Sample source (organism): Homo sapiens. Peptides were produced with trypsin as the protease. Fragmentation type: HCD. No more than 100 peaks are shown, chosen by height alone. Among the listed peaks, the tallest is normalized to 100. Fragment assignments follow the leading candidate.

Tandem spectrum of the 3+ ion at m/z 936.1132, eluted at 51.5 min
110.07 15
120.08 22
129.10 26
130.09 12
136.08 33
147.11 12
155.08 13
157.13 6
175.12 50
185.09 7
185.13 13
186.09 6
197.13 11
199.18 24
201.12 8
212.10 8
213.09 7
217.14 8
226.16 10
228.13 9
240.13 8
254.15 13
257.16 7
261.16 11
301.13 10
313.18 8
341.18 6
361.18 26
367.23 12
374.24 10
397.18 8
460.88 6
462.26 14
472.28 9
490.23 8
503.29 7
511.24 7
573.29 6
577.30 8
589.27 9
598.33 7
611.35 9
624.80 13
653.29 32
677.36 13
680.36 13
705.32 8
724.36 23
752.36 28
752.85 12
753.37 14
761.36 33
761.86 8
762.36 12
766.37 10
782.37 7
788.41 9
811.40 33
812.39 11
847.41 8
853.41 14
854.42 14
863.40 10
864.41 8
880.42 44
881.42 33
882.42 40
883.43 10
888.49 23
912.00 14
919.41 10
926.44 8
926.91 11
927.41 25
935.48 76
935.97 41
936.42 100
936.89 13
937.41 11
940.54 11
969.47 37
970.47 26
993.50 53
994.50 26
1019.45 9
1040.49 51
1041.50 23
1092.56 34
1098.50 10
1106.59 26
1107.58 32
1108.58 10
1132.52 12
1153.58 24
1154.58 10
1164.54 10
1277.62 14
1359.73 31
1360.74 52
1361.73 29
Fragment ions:
y10 1040.49
y1 175.12
y8 882.42
y9 969.47
y7 811.40
y9 iso1 970.47
y11 1153.58
y6 724.36
imm(F) 120.08
y4 462.26
y24+++ 812.39
y11 iso1 1154.58
y8 iso1 883.43
int. GPG 212.10
int. NPNA 397.18
y5 577.30
b5-H2O 511.24
y2-NH3 257.16
Proposed peptide: WSPTGPGTNNPNANLMLASASFDSTVR with an M+1 precursor
Estimated confidence: moderate, 70%
Other candidates: WSPTGPGTNNPNAN[+0.9840]LMLASASFDSTVR - very weak, 5%; WSPTGPGTN[+0.9840]NPNANLMLASASFDSTVR - very weak, 5%; anything else - very weak, 20%
Neutral mass: 2805.318 Da (M+1 peak)